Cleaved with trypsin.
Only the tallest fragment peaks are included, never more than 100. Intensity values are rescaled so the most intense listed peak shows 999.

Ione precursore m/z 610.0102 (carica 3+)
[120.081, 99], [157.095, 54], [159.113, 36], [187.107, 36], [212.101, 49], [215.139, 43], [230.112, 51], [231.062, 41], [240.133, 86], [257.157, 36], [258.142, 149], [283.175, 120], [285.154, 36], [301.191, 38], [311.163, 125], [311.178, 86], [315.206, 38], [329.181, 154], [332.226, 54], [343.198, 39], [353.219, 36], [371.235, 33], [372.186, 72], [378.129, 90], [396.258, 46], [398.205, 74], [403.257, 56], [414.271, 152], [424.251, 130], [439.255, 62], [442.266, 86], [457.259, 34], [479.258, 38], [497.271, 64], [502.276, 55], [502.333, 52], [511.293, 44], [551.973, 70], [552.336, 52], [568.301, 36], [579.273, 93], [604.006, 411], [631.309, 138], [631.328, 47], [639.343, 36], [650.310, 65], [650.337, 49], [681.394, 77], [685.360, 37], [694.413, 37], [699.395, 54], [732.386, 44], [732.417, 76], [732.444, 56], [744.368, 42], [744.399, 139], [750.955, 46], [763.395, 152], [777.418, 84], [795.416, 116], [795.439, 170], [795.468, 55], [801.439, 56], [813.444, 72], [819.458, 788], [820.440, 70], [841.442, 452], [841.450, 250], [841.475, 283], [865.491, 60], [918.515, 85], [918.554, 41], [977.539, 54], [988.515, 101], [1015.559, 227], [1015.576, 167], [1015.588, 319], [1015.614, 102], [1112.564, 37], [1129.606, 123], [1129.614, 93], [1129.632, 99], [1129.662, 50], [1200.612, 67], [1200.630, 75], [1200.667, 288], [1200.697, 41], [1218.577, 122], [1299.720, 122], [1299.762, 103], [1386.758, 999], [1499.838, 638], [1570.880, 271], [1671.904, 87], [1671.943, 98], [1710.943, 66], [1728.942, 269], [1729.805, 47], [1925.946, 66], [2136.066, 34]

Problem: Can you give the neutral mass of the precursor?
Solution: Using (m/z − 1.00728) × 3, the mass is 1827.009 Da.

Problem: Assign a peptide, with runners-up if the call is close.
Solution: VGTAISVANPVSETVAGKK
Reliability: 0.99
Other possibilities: n/a

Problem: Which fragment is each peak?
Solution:
m/z 157.10: b2
m/z 159.11: internal SV-CO
m/z 187.11: internal SV
m/z 212.10: internal NP
m/z 230.11: internal GTA
m/z 240.13: b3-H2O
m/z 258.14: b3
m/z 285.15: internal VAN
m/z 315.21: y3-NH3
m/z 329.18: b4
m/z 332.23: y3
m/z 343.20: internal GTAI
m/z 372.19: internal SVAN
m/z 414.27: a5
m/z 424.25: b5-H2O
m/z 442.27: b5
m/z 502.33: y5
m/z 511.29: b6-H2O
m/z 604.01: p-H2O 3+
m/z 681.39: b8-H2O
m/z 685.36: y14-NH3 2+
m/z 699.40: b8
m/z 732.42: y7
m/z 777.42: y16-NH3 2+
m/z 795.44: b9-H2O
m/z 801.44: y8-H2O
m/z 813.44: b9
m/z 819.46: y8
m/z 841.45: b18 2+
m/z 918.52: y9
m/z 1015.58: y10
m/z 1129.61: y11
m/z 1200.67: y12
m/z 1299.72: y13
m/z 1386.76: y14
m/z 1499.84: y15
m/z 1570.88: y16
m/z 1671.94: y17
m/z 1710.94: y18-H2O
m/z 1728.94: y18